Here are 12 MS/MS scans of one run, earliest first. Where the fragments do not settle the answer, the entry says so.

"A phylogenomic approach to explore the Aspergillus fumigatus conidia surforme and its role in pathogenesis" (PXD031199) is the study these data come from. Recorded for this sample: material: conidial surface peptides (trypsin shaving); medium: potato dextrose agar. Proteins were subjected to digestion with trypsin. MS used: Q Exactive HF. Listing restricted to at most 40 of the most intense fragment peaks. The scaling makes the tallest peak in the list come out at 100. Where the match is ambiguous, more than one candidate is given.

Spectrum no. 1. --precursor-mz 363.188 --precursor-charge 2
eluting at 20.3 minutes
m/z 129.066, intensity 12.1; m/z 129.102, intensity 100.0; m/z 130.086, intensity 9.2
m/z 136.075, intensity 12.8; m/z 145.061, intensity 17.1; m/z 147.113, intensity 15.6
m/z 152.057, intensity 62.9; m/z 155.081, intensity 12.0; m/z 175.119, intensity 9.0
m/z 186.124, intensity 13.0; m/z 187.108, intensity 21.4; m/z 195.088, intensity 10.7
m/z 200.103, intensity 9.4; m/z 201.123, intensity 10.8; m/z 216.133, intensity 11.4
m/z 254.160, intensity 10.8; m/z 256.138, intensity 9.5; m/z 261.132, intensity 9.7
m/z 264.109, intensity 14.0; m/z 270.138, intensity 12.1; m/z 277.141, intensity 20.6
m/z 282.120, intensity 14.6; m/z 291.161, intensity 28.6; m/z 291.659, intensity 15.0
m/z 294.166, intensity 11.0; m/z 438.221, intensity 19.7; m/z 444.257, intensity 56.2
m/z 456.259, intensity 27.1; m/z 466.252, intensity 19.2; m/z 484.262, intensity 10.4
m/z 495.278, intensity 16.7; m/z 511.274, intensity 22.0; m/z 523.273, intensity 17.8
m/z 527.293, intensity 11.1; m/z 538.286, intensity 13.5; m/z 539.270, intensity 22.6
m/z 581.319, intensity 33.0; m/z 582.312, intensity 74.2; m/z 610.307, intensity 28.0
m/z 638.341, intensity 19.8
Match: GSHPATR
Est. probability: 0.80
Other candidates: anything else - 0.20
Explained peaks:
  145.061 b2
  175.119 y1
  264.109 b3-H2O
  282.120 b3
  291.161 y5^2
  444.257 y4
  581.319 y5

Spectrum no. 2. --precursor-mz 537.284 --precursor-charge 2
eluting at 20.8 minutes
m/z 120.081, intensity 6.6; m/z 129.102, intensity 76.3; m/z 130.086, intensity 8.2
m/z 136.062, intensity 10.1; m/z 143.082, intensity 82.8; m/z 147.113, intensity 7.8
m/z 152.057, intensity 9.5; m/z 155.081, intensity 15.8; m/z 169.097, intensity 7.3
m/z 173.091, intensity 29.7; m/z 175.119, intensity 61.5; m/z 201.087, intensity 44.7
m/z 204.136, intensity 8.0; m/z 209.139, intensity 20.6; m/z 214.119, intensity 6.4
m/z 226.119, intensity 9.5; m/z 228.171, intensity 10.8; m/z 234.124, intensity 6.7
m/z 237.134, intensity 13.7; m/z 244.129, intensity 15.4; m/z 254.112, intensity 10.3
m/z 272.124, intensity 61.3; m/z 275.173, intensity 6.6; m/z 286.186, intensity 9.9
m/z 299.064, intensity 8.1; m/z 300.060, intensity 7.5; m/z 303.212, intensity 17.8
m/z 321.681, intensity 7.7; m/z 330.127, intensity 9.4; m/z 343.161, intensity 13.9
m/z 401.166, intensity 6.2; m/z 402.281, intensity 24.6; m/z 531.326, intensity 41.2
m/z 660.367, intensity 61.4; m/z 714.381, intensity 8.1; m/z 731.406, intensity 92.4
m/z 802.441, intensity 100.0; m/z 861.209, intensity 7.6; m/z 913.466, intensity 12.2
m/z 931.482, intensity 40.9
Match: AAEAAEEVKR
Est. probability: 0.99
Other candidates: none
Calculated mass: 1072.5513 Da | Residues whose order the peaks leave open: none
Explained peaks:
  143.082 b2
  173.091 internal AE-CO
  175.119 y1
  201.087 internal AE
  228.171 internal VK
  244.129 a3
  254.112 b3-H2O
  272.124 b3
  286.186 y2-NH3
  303.212 y2
  321.681 y5-H2O^2
  330.127 internal AEE
  343.161 b4
  401.166 internal EAAE
  402.281 y3
  531.326 y4
  660.367 y5
  714.381 y6-NH3
  731.406 y6
  802.441 y7
  913.466 y8-H2O
  931.482 y8

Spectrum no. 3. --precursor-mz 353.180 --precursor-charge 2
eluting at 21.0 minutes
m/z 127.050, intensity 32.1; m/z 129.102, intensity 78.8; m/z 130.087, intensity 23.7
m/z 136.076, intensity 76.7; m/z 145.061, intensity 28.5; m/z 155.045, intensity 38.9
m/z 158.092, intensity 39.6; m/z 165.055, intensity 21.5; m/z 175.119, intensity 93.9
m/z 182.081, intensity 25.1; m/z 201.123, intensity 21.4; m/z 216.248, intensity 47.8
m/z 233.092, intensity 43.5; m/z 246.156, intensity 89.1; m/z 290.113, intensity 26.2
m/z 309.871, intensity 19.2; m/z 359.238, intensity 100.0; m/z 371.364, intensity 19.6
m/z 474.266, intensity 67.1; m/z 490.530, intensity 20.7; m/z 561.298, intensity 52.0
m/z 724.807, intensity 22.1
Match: GSSDLAR
Est. probability: 0.98
Other candidates: none
Calculated mass: 704.3453 Da | Residues whose order the peaks leave open: G1-S2
Explained peaks:
  127.050 b2-H2O
  145.061 b2
  158.092 y1-NH3
  175.119 y1
  246.156 y2
  359.238 y3
  474.266 y4
  561.298 y5

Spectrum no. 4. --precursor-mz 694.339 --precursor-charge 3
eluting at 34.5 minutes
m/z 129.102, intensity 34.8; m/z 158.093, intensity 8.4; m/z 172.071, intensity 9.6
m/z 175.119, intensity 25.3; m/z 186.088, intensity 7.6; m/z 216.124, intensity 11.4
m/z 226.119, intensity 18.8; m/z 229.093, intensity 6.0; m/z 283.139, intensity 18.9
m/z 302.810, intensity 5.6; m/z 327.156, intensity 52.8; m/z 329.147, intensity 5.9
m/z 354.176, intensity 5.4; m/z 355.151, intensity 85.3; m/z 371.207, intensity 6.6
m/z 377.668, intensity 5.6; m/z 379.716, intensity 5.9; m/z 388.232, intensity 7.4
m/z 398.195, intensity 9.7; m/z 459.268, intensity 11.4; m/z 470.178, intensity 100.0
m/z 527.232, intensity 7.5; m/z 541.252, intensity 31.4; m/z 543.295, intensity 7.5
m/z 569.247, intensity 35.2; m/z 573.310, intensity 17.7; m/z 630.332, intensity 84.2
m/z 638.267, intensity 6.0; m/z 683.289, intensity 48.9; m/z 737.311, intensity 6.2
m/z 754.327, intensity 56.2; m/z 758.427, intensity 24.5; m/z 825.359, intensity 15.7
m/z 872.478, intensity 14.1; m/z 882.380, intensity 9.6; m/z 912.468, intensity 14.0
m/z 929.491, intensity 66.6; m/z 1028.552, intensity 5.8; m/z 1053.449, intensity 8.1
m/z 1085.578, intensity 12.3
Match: (pyro)-QKM(ox)HMVAATSTYLPFGSGR
Est. probability: 0.40
Other candidates: (pyro)-QKMHM(ox)VAATSTYLPFGSGR - 0.20; anything else - 0.40
Explained peaks (top candidate):
  158.093 y1-NH3
  175.119 y1
  377.668 b6^2
  737.311 b6-NH3
  754.327 b6
  825.359 b7

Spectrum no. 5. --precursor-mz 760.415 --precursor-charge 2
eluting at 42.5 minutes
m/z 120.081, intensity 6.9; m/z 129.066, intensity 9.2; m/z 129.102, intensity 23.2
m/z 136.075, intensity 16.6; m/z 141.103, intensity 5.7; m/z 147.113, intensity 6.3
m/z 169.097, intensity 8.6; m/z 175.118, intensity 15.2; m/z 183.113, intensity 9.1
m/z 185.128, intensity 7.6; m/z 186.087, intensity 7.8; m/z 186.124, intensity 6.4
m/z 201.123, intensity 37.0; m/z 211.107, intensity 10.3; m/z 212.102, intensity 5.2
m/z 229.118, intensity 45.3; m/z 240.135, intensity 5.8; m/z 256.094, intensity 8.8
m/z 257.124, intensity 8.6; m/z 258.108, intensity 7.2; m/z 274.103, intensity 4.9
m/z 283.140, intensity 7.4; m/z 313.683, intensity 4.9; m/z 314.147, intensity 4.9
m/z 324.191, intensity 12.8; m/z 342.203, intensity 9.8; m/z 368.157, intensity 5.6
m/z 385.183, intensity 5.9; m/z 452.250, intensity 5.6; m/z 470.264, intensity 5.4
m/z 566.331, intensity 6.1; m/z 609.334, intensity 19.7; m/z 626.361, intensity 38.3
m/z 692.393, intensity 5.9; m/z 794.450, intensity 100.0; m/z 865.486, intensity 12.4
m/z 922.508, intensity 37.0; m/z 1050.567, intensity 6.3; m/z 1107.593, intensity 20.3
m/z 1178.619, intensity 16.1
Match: EVIAGQGAPAPPSGLR
Est. probability: 0.99
Other candidates: none
Calculated mass: 1518.8154 Da | Residues whose order the peaks leave open: E1-V2, P9-A10, P11-L15
Explained peaks:
  129.066 internal AG
  141.103 internal AP-CO
  169.097 internal AP
  175.118 y1
  185.128 internal IA
  186.087 internal GQ
  201.123 a2
  211.107 b2-H2O
  229.118 b2
  240.135 internal APA
  257.124 internal AGQ
  314.147 internal AGQG
  324.191 b3-H2O
  342.203 b3
  452.250 b5-H2O
  470.264 b5
  609.334 y6-NH3
  626.361 y6
  794.450 y8
  865.486 y9
  922.508 y10
  1050.567 y11
  1107.593 y12
  1178.619 y13

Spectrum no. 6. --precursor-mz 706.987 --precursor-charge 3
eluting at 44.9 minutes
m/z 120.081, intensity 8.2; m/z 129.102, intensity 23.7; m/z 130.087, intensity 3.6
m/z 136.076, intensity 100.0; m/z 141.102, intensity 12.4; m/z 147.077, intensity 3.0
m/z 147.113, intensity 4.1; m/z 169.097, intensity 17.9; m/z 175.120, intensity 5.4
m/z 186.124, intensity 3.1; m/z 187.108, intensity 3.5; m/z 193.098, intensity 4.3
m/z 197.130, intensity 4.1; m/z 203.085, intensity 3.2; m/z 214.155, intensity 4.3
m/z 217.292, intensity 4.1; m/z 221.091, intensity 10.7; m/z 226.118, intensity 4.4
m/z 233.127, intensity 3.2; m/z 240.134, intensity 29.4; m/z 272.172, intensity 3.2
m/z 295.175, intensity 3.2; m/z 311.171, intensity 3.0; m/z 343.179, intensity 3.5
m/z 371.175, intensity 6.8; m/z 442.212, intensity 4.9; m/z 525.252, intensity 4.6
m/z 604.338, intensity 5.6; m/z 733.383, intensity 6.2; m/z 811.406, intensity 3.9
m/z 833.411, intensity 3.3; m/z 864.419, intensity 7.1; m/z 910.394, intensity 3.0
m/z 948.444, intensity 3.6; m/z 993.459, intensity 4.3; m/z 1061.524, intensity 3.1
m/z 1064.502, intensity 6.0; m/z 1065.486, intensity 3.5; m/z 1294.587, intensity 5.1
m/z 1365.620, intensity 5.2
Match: YGYPAAMATEAEMENTNKK
Est. probability: 0.99
Other candidates: none
Calculated mass: 2117.9398 Da | Residues whose order the peaks leave open: Y1-G2, Y3-M7, T9-E10, N15-K18
Explained peaks:
  129.102 y1-H2O
  130.087 y1-NH3
  136.076 immonium Y
  141.102 internal PA-CO
  147.113 y1
  169.097 internal PA
  193.098 a2
  203.085 b2-H2O
  221.091 b2
  240.134 internal PAA
  371.175 internal PAAM
  442.212 internal PAAMA
  604.338 y5
  733.383 y6
  864.419 y7
  993.459 y8
  1064.502 y9
  1294.587 y11
  1365.620 y12

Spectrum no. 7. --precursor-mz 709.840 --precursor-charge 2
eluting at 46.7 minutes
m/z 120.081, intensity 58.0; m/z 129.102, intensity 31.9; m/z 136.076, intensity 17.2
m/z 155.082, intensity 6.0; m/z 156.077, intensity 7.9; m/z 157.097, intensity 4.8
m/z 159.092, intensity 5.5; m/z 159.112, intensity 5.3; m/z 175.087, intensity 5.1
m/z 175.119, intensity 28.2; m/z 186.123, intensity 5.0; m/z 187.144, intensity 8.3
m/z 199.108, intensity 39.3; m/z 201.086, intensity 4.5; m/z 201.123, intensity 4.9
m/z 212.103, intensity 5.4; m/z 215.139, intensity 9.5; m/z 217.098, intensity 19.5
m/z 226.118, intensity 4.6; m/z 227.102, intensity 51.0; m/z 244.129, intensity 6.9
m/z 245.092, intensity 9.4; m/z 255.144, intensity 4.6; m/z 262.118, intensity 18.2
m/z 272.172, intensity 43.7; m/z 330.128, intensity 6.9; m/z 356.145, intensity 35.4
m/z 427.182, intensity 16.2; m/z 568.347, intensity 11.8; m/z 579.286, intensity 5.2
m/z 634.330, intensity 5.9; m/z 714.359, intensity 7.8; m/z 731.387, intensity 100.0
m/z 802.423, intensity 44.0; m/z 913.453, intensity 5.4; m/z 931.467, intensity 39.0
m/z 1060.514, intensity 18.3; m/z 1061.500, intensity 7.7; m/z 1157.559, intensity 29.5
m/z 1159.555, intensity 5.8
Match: FNPEEAPSGMLAR
Est. probability: 0.70
Other candidates: FNPEEAPSGMIAR - 0.30
Explained peaks (top candidate):
  120.081 immonium F
  175.119 y1
  199.108 internal PE-CO
  201.086 internal EA
  212.103 internal NP
  227.102 internal PE
  245.092 b2-NH3
  262.118 b2
  330.128 internal EEA
  356.145 internal PEE
  427.182 internal PEEA
  579.286 y11^2
  634.330 y6
  714.359 y7-NH3
  731.387 y7
  802.423 y8
  913.453 y9-H2O
  931.467 y9
  1060.514 y10
  1157.559 y11

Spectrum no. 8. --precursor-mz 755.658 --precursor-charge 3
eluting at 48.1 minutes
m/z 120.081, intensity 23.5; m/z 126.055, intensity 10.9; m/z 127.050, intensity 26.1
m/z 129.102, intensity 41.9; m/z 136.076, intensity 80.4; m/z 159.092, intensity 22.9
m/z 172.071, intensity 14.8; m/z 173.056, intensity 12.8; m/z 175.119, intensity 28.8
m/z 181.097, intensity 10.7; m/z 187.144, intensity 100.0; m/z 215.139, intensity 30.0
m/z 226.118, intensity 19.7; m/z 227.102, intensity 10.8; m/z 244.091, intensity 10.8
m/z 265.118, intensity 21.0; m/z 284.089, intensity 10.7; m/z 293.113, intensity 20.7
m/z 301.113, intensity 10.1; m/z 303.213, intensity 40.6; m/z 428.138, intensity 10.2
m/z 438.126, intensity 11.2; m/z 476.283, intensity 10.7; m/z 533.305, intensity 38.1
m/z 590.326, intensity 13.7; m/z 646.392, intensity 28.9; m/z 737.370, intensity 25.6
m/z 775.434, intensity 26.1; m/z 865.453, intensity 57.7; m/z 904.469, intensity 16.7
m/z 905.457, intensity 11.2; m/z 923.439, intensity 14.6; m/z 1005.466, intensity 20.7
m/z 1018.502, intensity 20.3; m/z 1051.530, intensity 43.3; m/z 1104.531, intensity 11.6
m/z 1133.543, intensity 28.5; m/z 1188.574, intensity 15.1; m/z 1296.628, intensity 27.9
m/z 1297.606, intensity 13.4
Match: GDNGEMQDETHWGAFTADRK
Est. probability: 0.90
Other candidates: none
Calculated mass: 2263.9553 Da | Residues whose order the peaks leave open: G1-D2, N3-H11, G13-F15, T16-D18, R19-K20
Explained peaks:
  120.081 immonium F
  129.102 y1-H2O
  159.092 immonium W
  173.056 b2
  301.113 internal NGE
  303.213 y2
  590.326 y5
  865.453 y8
  1051.530 y9

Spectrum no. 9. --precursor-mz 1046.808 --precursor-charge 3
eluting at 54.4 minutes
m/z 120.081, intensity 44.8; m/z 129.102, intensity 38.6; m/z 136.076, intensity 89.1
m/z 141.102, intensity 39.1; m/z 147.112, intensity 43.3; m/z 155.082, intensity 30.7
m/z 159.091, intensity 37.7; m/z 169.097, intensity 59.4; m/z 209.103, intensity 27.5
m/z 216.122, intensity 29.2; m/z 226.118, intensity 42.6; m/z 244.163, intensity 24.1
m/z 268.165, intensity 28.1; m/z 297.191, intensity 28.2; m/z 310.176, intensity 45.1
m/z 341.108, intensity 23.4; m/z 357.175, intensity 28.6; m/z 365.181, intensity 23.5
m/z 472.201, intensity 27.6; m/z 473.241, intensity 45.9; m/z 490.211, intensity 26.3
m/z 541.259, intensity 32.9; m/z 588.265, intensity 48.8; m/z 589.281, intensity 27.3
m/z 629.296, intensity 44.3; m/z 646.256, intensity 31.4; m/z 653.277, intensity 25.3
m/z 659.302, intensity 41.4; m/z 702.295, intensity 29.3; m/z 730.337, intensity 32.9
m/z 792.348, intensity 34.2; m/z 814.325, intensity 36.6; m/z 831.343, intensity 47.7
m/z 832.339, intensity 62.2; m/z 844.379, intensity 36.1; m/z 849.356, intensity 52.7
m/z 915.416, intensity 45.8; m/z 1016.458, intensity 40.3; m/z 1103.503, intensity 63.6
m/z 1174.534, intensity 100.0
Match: FGNGETGWPTTGGTNYGPAVASTANAADYYK
Est. probability: 0.90
Other candidates: none
Calculated mass: 3137.4003 Da | Residues whose order the peaks leave open: F1-W8, P9-V20
Explained peaks:
  120.081 immonium F
  129.102 y1-H2O
  136.076 immonium Y
  141.102 internal PA-CO
  147.112 y1
  155.082 internal GP
  159.091 immonium W
  169.097 internal PA
  226.118 internal GPA
  268.165 internal PAV
  310.176 y2
  357.175 internal PTTG
  473.241 y3
  588.265 y4
  646.256 b7-NH3
  659.302 y5
  730.337 y6
  831.343 b8-H2O
  832.339 b8-NH3
  844.379 y7
  849.356 b8
  915.416 y8
  1016.458 y9
  1103.503 y10
  1174.534 y11

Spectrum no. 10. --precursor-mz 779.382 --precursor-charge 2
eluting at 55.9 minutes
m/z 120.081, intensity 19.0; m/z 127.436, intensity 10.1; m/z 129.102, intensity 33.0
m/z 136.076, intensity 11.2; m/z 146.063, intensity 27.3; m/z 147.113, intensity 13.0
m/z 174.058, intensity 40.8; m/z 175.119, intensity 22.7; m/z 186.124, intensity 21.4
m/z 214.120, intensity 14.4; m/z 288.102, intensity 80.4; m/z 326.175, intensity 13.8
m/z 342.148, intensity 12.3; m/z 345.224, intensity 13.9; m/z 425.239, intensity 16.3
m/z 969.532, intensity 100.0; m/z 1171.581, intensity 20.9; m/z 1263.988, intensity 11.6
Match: (ac)-MNVSDPVEVAEVAR
Est. probability: 0.90
Other candidates: none
Calculated mass: 1556.7505 Da | Residues whose order the peaks leave open: S4-D5, P6-E11, V12-A13
Explained peaks:
  146.063 a1
  174.058 b1
  175.119 y1
  186.124 internal NV-CO
  214.120 internal NV
  288.102 b2
  345.224 y3
  425.239 internal PVEV
  969.532 y9
  1171.581 y11

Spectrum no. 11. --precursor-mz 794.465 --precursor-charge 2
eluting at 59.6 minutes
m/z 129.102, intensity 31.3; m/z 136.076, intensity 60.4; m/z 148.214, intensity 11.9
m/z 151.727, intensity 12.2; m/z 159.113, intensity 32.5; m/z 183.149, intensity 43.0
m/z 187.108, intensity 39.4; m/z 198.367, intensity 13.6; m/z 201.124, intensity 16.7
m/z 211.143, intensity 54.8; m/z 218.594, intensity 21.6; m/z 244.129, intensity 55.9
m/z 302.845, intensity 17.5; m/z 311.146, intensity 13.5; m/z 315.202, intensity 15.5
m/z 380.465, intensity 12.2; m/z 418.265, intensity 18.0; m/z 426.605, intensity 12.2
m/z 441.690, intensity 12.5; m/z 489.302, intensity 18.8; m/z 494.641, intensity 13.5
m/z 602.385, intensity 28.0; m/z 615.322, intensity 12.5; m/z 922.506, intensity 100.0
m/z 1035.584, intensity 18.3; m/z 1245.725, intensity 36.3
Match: SVGVPIIPPLPAAGSGR
Est. probability: 0.90
Other candidates: none
Calculated mass: 1586.9144 Da | Residues whose order the peaks leave open: S1-V2, P5-I6, P8-L10, P11-R17
Explained peaks:
  159.113 a2
  183.149 internal PI-CO
  187.108 b2
  211.143 internal PI
  244.129 b3
  615.322 y7
  922.506 y10
  1035.584 y11
  1245.725 y13

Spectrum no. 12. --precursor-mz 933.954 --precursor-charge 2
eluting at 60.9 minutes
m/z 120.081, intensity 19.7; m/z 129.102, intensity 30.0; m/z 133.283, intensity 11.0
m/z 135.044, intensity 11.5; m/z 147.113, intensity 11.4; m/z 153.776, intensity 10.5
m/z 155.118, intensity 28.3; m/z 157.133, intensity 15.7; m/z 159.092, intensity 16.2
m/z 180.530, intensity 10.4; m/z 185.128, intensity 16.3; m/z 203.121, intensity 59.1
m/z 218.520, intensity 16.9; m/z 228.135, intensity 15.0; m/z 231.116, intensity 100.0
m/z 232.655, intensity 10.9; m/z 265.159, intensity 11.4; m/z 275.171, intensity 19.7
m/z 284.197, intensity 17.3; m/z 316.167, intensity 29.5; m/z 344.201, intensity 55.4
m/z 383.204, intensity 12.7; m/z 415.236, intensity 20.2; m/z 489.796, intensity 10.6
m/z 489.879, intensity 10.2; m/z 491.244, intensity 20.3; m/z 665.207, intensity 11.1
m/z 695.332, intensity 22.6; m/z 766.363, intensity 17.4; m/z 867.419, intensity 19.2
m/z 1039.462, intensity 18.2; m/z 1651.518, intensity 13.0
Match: VMIAIGGWGDTAGFSEGAK
Est. probability: 0.99
Other candidates: none
Calculated mass: 1865.8982 Da | Residues whose order the peaks leave open: V1-M2, I5-W8, G9-D10, G13-F14, S15-E16, G17-A18
Explained peaks:
  120.081 immonium F
  129.102 y1-H2O
  147.113 y1
  157.133 internal IA-CO
  159.092 immonium W
  185.128 internal IA
  203.121 a2
  228.135 internal IGG
  231.116 b2
  275.171 y3
  316.167 internal MIA
  344.201 b3
  415.236 b4
  491.244 y5
  695.332 y7
  766.363 y8
  867.419 y9
  1039.462 y11